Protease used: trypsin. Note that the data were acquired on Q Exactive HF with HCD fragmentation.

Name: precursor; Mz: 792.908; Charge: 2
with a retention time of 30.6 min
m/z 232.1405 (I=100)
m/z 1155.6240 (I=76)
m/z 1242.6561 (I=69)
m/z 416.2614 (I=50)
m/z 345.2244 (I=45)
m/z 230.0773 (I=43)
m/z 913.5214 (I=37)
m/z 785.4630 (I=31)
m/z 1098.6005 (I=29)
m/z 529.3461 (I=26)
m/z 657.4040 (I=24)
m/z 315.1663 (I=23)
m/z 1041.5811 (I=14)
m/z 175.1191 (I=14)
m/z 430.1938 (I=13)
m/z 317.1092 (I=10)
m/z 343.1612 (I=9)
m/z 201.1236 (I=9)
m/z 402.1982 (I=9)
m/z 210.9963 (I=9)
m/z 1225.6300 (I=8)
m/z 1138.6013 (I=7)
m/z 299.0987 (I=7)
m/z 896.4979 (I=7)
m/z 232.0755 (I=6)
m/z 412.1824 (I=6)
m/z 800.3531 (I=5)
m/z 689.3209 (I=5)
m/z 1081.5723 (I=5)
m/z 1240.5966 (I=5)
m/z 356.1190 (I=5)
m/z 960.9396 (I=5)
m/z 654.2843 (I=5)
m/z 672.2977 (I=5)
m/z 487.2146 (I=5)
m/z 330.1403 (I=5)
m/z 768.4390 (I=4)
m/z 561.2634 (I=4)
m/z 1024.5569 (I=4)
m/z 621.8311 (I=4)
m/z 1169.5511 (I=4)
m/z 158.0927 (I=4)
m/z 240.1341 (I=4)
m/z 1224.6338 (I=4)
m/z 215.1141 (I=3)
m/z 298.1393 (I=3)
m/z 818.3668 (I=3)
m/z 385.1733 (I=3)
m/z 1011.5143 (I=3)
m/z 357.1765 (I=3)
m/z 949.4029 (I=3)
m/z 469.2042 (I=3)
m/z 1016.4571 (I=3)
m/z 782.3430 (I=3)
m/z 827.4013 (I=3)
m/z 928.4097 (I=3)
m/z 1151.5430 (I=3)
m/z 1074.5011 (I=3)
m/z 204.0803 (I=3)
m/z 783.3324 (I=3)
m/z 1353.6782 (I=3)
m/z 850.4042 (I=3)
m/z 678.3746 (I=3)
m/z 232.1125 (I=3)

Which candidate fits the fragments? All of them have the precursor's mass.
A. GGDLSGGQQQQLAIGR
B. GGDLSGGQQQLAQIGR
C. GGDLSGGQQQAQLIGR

A
b and y ions matched to peaks: 24 for A, 21 for B and 21 for C.

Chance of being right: 99%
Matched peaks:
- 232.1405: y2
- 1155.6240: y11
- 1242.6561: y12
- 416.2614: y4
- 345.2244: y3
- 230.0773: b3
- 913.5214: y8
- 785.4630: y7
- 1098.6005: y10
- 529.3461: y5
- 657.4040: y6
- 315.1663: a4
- 1041.5811: y9
- 175.1191: y1
- 430.1938: b5
- 343.1612: b4
- 201.1236: internal-LS
- 402.1982: a5
- 1225.6300: y12-NH3
- 1138.6013: y11-NH3
- 896.4979: y8-NH3
- 412.1824: b5-H2O
- 800.3531: b9
- 1081.5723: y10-NH3
- 1240.5966: b13
- 654.2843: b8-H2O
- 672.2977: b8
- 487.2146: b6
- 330.1403: internal-SGGQ
- 768.4390: y7-NH3
- 1024.5569: y9-NH3
- 621.8311: y12++
- 1169.5511: b12
- 158.0927: y1-NH3
- 1224.6338: y12-H2O
- 215.1141: y2-NH3
- 469.2042: b6-H2O
- 782.3430: b9-H2O
- 928.4097: b10
- 1151.5430: b12-H2O
- 783.3324: b9-NH3
- 1353.6782: b14
- 678.3746: y13++